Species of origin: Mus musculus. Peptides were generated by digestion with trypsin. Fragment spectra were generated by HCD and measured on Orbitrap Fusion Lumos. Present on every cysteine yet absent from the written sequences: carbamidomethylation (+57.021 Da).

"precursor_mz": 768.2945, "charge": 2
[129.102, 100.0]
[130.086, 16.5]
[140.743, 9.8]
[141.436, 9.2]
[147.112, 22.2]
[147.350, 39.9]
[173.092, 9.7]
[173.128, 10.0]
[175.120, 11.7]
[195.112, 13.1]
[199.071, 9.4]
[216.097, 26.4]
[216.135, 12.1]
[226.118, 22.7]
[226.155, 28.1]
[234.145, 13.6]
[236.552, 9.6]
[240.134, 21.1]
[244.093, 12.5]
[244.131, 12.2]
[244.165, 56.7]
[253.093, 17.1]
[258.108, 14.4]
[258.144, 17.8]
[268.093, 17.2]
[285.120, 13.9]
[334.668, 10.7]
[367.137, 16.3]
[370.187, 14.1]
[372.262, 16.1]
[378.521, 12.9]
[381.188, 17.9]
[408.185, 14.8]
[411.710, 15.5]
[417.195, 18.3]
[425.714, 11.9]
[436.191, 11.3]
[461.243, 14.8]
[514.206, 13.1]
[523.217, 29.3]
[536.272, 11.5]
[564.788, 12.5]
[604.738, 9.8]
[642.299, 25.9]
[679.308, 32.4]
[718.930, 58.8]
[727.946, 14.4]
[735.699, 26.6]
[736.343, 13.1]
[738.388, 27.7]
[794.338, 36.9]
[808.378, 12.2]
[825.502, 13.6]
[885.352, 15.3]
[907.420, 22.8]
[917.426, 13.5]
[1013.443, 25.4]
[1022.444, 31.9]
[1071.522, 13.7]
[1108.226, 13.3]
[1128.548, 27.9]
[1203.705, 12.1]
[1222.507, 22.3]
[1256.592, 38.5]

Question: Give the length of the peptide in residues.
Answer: The peptide has 13 residues.

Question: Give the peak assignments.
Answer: 147.11 y1, 436.19 y3, 523.22 y4, 679.31 y6, 794.34 y7, 907.42 y8, 1022.44 y9, 216.10 b2, 129.10 y1-18, 130.09 y1-17, 258.14 y2-18, 1222.51 y11-98, 199.07 b2-17, 285.12 b3-98, 226.12 internal-GVS-18, 244.13 internal-GVS

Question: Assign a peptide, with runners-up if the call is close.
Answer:
- SQS[Phospho]MDIDGVSCEK (prob. 99%)

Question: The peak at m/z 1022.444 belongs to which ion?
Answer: The ion observed at m/z 1022.444 is y9. It represents the last 9 residues (DIDGVSCEK), charge 1+.

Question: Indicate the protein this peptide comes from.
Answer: Ubiquitin conjugation factor E4 B (Ube4b, Q9ES00), residues 103 to 115; it is shared, with other genes numbering 2.

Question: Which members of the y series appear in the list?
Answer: y1, y3, y4, y6, y7, y8 and y9.

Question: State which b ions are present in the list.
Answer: b2.